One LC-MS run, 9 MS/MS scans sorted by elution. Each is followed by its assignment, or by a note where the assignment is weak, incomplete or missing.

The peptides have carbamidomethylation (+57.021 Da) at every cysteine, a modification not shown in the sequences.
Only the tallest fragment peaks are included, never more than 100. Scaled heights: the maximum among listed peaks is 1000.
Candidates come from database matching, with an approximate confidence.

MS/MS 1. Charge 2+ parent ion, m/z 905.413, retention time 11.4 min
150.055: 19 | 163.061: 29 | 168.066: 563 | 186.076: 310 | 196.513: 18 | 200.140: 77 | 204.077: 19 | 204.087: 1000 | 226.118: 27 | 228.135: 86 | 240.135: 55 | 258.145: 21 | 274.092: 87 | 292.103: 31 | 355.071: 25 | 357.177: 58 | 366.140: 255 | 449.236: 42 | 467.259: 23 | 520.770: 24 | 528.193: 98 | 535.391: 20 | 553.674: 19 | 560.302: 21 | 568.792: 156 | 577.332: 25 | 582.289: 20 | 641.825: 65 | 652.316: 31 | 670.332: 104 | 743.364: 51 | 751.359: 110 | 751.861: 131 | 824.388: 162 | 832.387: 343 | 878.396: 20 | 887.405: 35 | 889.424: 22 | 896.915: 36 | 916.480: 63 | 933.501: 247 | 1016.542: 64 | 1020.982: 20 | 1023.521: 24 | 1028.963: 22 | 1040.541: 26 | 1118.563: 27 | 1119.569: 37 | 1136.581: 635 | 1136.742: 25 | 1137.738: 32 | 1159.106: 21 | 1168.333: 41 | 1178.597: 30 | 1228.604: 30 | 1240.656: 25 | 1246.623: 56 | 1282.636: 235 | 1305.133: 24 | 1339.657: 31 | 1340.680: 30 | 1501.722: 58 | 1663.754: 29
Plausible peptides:
1. NLEKNSTK plus an N-glycan near 876 Da; its composition is open, 90%
Measured neutral mass: 1808.811 Da
Assigned peaks:
168.066,oxonium HexNAc-2H2O
186.076,oxonium HexNAc-H2O
200.140,a2
204.087,oxonium HexNAc
228.135,b2
240.135,internal-EK-18
258.145,internal-EK
357.177,b3
366.140,oxonium HexHexNAc
449.236,y4
467.259,b4-18
528.193,oxonium Hex2HexNAc
560.302,y5-17
568.792,Y1^2+
577.332,y5
582.289,b5-17
641.825,Y1+Fuc^2+
670.332,Y2^2+
743.364,Y2+Fuc^2+
751.359,Y3^2+
751.861,Y3^2+ M+1
832.387,Y4^2+
933.501,Y0
1136.581,Y1
1282.636,Y1+Fuc
1339.657,Y2
1501.722,Y3
1663.754,Y4

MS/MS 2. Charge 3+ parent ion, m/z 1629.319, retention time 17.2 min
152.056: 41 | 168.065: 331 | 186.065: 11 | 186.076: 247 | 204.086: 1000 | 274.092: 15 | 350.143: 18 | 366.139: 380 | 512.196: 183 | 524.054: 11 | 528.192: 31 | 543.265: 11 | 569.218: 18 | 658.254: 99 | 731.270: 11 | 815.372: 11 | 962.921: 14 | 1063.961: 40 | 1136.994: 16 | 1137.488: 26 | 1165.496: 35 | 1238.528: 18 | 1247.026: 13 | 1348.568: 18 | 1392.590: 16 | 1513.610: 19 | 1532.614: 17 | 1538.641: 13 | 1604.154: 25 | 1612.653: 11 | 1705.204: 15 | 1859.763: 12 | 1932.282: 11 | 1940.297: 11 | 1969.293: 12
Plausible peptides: unknown
Measured neutral mass: 4884.935 Da

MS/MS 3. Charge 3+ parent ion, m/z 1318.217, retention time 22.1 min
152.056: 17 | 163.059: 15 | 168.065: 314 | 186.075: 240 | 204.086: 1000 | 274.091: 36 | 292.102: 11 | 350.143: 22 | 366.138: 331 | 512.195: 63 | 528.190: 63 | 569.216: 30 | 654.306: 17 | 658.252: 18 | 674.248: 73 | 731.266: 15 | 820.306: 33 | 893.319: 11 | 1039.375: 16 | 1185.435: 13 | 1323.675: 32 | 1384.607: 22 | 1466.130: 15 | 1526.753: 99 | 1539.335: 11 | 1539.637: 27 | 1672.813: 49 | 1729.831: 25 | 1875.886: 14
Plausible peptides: no peptide assigned
Measured neutral mass: 3951.629 Da

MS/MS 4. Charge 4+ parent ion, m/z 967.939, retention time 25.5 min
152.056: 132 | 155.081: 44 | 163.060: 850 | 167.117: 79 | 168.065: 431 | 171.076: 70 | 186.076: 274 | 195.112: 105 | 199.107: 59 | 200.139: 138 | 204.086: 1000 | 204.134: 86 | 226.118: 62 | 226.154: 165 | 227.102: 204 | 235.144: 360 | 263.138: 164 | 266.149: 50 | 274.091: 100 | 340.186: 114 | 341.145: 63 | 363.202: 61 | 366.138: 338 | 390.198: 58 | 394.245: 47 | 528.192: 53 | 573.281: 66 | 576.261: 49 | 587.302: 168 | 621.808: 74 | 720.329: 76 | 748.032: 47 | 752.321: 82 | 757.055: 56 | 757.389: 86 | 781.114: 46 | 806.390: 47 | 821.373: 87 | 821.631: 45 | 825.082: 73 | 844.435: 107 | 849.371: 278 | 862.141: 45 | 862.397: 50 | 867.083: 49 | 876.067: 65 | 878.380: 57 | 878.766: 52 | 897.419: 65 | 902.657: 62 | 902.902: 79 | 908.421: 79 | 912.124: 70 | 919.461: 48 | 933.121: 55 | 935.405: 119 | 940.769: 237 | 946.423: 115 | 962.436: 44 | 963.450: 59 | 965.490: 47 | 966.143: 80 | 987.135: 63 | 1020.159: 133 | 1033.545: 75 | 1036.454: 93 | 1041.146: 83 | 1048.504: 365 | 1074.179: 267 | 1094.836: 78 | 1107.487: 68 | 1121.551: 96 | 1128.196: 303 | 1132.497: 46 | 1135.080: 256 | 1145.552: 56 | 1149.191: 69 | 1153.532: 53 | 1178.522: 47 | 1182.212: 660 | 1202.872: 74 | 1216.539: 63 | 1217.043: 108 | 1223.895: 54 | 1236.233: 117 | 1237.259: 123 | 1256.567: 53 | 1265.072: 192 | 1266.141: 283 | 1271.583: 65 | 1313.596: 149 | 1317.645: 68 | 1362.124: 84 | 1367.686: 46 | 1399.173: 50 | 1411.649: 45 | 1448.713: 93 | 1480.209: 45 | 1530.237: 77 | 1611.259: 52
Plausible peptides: unidentified
Measured neutral mass: 3867.727 Da

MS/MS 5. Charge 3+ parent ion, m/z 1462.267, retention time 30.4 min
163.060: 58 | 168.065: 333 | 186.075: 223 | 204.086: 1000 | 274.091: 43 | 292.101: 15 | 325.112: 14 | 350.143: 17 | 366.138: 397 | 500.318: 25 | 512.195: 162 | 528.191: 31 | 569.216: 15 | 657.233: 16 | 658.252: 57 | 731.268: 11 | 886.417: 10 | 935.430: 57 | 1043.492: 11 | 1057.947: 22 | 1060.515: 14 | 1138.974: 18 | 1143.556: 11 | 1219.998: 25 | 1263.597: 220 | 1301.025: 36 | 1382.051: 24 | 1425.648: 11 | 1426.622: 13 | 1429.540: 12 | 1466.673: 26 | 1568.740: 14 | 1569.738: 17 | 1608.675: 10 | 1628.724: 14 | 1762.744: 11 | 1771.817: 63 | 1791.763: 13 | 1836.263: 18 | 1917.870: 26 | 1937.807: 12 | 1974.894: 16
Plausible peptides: none found
Measured neutral mass: 4383.779 Da

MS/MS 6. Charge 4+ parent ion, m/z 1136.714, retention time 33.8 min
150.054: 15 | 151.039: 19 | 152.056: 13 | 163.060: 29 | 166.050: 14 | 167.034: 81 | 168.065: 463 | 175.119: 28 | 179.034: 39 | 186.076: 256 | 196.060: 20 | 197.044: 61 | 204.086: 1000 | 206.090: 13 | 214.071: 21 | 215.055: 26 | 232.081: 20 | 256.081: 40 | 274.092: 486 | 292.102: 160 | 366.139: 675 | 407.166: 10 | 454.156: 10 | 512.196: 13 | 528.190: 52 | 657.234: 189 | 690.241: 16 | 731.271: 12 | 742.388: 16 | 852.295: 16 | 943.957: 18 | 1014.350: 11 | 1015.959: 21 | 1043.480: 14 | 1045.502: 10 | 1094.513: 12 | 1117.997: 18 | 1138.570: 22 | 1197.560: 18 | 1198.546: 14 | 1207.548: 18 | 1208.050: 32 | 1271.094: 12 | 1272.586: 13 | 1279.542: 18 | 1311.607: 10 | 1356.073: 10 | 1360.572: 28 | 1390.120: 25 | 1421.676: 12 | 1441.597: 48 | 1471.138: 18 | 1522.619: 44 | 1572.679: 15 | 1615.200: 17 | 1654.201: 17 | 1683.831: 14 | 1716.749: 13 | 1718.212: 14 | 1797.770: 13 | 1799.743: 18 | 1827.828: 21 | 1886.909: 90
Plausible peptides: no peptide assigned
Measured neutral mass: 4542.827 Da

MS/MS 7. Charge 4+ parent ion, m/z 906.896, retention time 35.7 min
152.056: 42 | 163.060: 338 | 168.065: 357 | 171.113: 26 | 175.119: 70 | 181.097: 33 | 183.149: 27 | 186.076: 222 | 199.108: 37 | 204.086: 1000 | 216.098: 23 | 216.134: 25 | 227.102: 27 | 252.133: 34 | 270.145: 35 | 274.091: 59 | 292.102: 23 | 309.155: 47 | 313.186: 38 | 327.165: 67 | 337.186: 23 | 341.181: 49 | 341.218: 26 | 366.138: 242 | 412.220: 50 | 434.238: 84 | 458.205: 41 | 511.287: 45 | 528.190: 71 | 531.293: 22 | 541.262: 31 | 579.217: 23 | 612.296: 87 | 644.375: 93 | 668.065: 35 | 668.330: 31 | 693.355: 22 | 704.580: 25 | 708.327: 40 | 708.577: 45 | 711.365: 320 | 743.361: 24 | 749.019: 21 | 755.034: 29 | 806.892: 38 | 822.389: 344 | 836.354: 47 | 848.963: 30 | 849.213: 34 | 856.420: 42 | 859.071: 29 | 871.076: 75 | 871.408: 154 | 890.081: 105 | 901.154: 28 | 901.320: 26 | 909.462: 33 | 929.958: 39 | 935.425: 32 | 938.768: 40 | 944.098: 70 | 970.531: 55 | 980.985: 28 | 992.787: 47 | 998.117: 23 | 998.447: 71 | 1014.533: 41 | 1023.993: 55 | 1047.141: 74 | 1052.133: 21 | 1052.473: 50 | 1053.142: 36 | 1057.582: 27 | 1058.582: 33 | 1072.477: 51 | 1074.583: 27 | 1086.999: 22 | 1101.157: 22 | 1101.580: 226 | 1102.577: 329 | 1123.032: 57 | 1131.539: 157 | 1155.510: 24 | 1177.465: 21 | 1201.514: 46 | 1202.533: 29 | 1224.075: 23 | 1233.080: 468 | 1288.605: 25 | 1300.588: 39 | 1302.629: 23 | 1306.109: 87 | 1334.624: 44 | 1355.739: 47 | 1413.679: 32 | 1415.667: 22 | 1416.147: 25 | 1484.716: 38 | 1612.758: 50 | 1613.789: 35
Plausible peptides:
1. TNSTFVQALVEHVKEECDR carrying about 1362 Da of N-glycan of unsettled composition, 90%
Measured neutral mass: 3623.555 Da
Assigned peaks:
168.065,oxonium HexNAc-2H2O
175.119,y1
186.076,oxonium HexNAc-H2O
204.086,oxonium HexNAc
216.098,b2
313.186,internal-QAL
366.138,oxonium HexHexNAc
528.190,oxonium Hex2HexNAc
579.217,y4
708.327,Y3^4+
708.577,Y3^4+ M+1
806.892,y13^2+
822.389,Y1^3+
836.354,y6
856.420,y14^2+
871.076,Y1+Fuc^3+
871.408,Y1+Fuc^3+ M+1
890.081,Y2^3+
929.958,y15^2+
935.425,y7
938.768,Y2+Fuc^3+
944.098,Y3^3+
998.117,Y4^3+
998.447,Y4^3+ M+1
1023.993,y17^2+
1052.133,Y5^3+
1052.473,Y5^3+ M+1
1072.477,y8
1131.539,Y0^2+
1201.514,y9
1233.080,Y1^2+
1300.588,y10
1306.109,Y1+Fuc^2+
1334.624,Y2^2+
1413.679,y11
1415.667,Y3^2+
1484.716,y12
1612.758,y13

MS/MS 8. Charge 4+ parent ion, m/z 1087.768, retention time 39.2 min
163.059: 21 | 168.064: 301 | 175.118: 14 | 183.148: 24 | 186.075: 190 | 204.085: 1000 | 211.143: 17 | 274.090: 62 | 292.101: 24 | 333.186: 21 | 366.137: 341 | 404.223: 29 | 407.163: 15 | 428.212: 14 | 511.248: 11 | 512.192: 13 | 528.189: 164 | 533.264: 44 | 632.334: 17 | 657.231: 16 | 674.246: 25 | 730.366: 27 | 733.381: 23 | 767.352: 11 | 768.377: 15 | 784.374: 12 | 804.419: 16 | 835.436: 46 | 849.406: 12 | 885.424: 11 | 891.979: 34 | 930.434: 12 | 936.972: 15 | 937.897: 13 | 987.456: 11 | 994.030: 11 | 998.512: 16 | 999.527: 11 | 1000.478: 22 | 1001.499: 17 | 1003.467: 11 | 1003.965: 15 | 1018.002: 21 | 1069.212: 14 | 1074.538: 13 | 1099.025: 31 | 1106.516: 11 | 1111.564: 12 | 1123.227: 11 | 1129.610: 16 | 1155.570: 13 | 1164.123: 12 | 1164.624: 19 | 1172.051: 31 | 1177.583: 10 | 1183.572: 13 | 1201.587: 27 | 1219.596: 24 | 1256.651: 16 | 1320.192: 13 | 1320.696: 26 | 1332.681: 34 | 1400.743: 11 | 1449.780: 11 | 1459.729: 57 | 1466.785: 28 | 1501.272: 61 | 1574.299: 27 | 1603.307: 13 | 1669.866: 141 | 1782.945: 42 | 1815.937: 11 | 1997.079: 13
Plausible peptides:
1. EANLTSSVTILPLPLQNATVEAGTR carrying about 1753 Da of N-glycan of unsettled composition, 90%
Measured neutral mass: 4347.043 Da
Assigned peaks:
168.064,oxonium HexNAc-2H2O
175.118,y1
183.148,internal-LP-28
186.075,oxonium HexNAc-H2O
204.085,oxonium HexNAc
211.143,internal-LP
333.186,y3
366.137,oxonium HexHexNAc
404.223,y4
428.212,b4
511.248,b5-18
512.192,oxonium HexHexNAcFuc
528.189,oxonium Hex2HexNAc
533.264,y5
632.334,y6
733.381,y7
784.374,b8-18
804.419,y8
885.424,b9-18
998.512,b10-18
1129.610,b11
1256.651,y12
1466.785,y14
1501.272,Y2^2+
1574.299,Y2+Fuc^2+

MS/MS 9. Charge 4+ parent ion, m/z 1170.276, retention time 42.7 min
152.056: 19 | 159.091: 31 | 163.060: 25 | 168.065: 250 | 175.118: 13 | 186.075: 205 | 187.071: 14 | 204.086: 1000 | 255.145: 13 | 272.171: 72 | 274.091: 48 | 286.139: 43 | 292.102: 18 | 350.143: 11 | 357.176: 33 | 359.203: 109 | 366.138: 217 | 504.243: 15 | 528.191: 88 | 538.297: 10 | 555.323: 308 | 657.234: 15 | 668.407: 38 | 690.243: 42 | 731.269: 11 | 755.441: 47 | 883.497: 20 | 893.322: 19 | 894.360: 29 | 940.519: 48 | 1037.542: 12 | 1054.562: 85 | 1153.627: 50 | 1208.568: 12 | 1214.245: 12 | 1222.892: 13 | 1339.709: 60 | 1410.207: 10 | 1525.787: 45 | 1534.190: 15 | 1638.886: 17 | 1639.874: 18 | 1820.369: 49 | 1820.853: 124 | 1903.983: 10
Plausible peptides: none found
Measured neutral mass: 4677.075 Da

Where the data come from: Proteins digested either in solution (ISD) or by protein aggregation capture (PAC); optional plasma pretreatments coded SMSC and RPR; LC-MS/MS proteomics. Digestion of the proteins employed trypsin. Dissociation method: HCD.